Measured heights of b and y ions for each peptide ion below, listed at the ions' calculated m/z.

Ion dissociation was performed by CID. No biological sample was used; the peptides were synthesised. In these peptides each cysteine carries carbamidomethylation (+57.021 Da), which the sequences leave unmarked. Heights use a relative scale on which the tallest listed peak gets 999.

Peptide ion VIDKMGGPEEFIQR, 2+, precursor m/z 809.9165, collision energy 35
303.178, 23 y2
328.187, 28 b3
351.186, 1 b7(2+)
416.262, 30 y3
456.282, 91 b4
459.738, 3 y7(2+)
464.234, 2 b9(2+)
488.248, 9 y8(2+)
563.330, 123 y4
582.279, 13 y10(2+)
587.322, 235 b5
602.289, 8 b11(2+)
644.344, 105 b6
646.327, 354 y11(2+)
658.831, 3 b12(2+)
692.373, 87 y5
701.365, 83 b7
703.840, 362 y12(2+)
722.861, 6 b13(2+)
760.382, 65 y13(2+)
798.418, 10 b8
821.415, 14 y6
918.468, 240 y7
927.460, 38 b9
975.489, 287 y8
1032.511, 999 y9
1056.503, 54 b10
1163.551, 532 y10
1203.571, 21 b11
1291.646, 19 y11
1316.656, 37 b12
1406.673, 42 y12
1444.714, 43 b13

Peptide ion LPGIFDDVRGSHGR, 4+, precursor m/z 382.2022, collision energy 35
116.574, 1 y2(2+)
175.119, 7 y1
185.103, 22 y3(2+)
211.144, 31 b2
228.619, 2 y4(2+)
232.140, 26 y2
256.812, 999 y7(3+)
257.130, 999 y5(2+)
268.166, 15 b3
295.155, 73 y8(3+)
333.497, 9 y9(3+)
335.181, 9 y6(2+)
369.199, 7 y3
382.520, 1 y10(3+)
384.715, 36 y7(2+)
420.214, 13 y11(3+)
432.223, 6 b12(3+)
442.228, 42 y8(2+)
451.230, 8 b13(3+)
456.231, 6 y4
471.573, 639 y13(3+)
499.742, 61 y9(2+)
513.253, 12 y5
528.318, 7 b5
573.276, 132 y10(2+)
579.301, 2 b11(2+)
629.818, 11 y11(2+)
643.345, 8 b6
658.329, 19 y12(2+)
669.354, 1 y6
676.341, 1 b13(2+)
706.855, 1 y13(2+)
758.372, 105 b7
768.422, 1 y7
857.440, 1 b8
883.449, 1 y8

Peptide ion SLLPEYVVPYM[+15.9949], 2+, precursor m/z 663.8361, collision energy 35
201.123, 15 b2
314.207, 66 b3
329.117, 29 y2
411.260, 2 b4
426.169, 688 y3
525.238, 999 y4
540.303, 27 b5
624.306, 115 y5
703.366, 104 b6
787.370, 41 y6
802.435, 810 b7
901.503, 508 b8
916.412, 2 y7
998.556, 2 b9
1013.465, 170 y8
1126.549, 3 y9
1161.619, 27 b10

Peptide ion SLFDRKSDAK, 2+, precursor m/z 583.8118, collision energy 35
201.123, 82 b2
218.150, 336 y2
310.164, 4 b5(2+)
333.177, 23 y3
348.192, 25 b3
352.706, 44 y6(2+)
374.211, 8 b6(2+)
410.220, 7 y7(2+)
417.727, 12 b7(2+)
420.209, 68 y4
463.219, 89 b4
475.241, 200 b8(2+)
483.754, 91 y8(2+)
510.759, 79 b9(2+)
540.296, 66 y9(2+)
548.304, 65 y5
619.320, 43 b5
704.405, 197 y6
747.415, 90 b6
819.432, 46 y7
834.447, 30 b7
949.474, 999 b8
966.500, 58 y8
1020.511, 197 b9

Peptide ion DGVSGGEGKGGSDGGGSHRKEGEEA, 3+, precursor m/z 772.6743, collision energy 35
272.124, 118 b3
331.653, 22 y6(2+)
359.156, 73 b4
478.233, 25 y8(2+)
534.204, 10 y5
550.260, 19 y10(2+)
552.234, 51 b13(2+)
578.771, 52 y11(2+)
602.242, 52 b7
607.281, 590 y12(2+)
609.255, 71 b15(2+)
662.299, 32 y6
664.795, 106 y13(2+)
736.822, 136 y15(2+)
749.811, 138 b18(2+)
765.332, 145 y16(2+)
787.358, 24 b9
818.400, 65 y7
844.380, 68 b10
891.909, 67 b20(2+)
950.923, 102 y20(2+)
956.431, 50 b21(2+)
979.433, 260 y21(2+)
984.941, 34 b22(2+)
1022.949, 999 y22(2+)
1049.463, 31 b23(2+)
1072.484, 134 y23(2+)
1103.460, 316 b13
1113.984, 36 b24(2+)
1156.534, 15 y11
1213.556, 56 y12
1274.524, 19 b16
1361.556, 22 b17
1529.657, 13 y16

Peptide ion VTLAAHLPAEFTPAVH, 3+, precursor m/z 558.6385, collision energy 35
156.077, 1 y1
201.123, 70 b2
212.121, 23 y4(2+)
255.145, 9 y2
262.645, 22 y5(2+)
297.174, 9 b6(2+)
314.207, 6 b3
326.182, 9 y3
336.179, 36 y6(2+)
353.716, 5 b7(2+)
385.245, 21 b4
400.701, 13 y7(2+)
402.242, 19 b8(2+)
423.235, 417 y4
437.761, 39 b9(2+)
456.282, 5 b5
484.745, 119 y9(2+)
502.282, 133 b10(2+)
524.283, 184 y5
541.287, 33 y10(2+)
575.816, 154 b11(2+)
593.341, 13 b6
609.817, 16 y11(2+)
626.340, 314 b12(2+)
645.336, 114 y12(2+)
671.351, 197 y6
680.854, 253 y13(2+)
706.425, 49 b7
710.385, 7 b14(2+)
737.396, 999 y14(2+)
759.919, 25 b15(2+)
787.920, 151 y15(2+)
800.394, 26 y7
803.477, 20 b8
871.431, 19 y8
874.515, 54 b9
968.484, 28 y9
1003.557, 85 b10
1081.568, 3 y10
1150.625, 15 b11
1251.673, 6 b12
1289.664, 1 y12
1419.763, 1 b14

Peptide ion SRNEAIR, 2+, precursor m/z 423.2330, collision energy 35
175.119, 999 y1
244.117, 144 b4(2+)
244.140, 144 b2
244.645, 73 y4(2+)
288.203, 58 y2
336.177, 54 b6(2+)
358.183, 138 b3
359.240, 401 y3
379.717, 134 y6(2+)
487.226, 297 b4
488.283, 227 y4
558.263, 219 b5
602.326, 554 y5
671.347, 809 b6
758.427, 4 y6

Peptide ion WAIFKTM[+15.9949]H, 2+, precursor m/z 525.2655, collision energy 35
156.077, 66 y1
258.124, 662 b2
303.112, 20 y2
340.165, 42 y5(2+)
371.208, 255 b3
374.213, 9 b6(2+)
396.707, 536 y6(2+)
404.160, 137 y3
432.226, 281 y7(2+)
518.276, 36 b4
532.255, 89 y4
646.371, 36 b5
679.323, 999 y5
747.419, 18 b6
792.407, 935 y6
863.444, 139 y7
894.454, 198 b7

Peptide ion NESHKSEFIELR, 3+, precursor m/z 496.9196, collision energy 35
175.119, 17 y1
209.126, 11 y3(2+)
234.596, 5 b4(2+)
244.093, 107 b2
265.668, 40 y4(2+)
288.203, 291 y2
298.643, 4 b5(2+)
331.125, 17 b3
339.203, 44 y5(2+)
342.159, 14 b6(2+)
406.680, 76 b7(2+)
417.246, 248 y3
447.240, 28 y7(2+)
468.184, 32 b4
480.215, 121 b8(2+)
511.287, 76 y8(2+)
530.330, 222 y4
536.757, 46 b9(2+)
579.817, 223 y9(2+)
596.279, 46 b5
601.278, 132 b10(2+)
623.333, 999 y10(2+)
657.820, 6 b11(2+)
677.398, 186 y5
683.311, 10 b6
687.854, 74 y11(2+)
806.441, 28 y6
812.353, 26 b7
893.473, 61 y7
959.422, 18 b8
1021.568, 27 y8
1072.506, 4 b9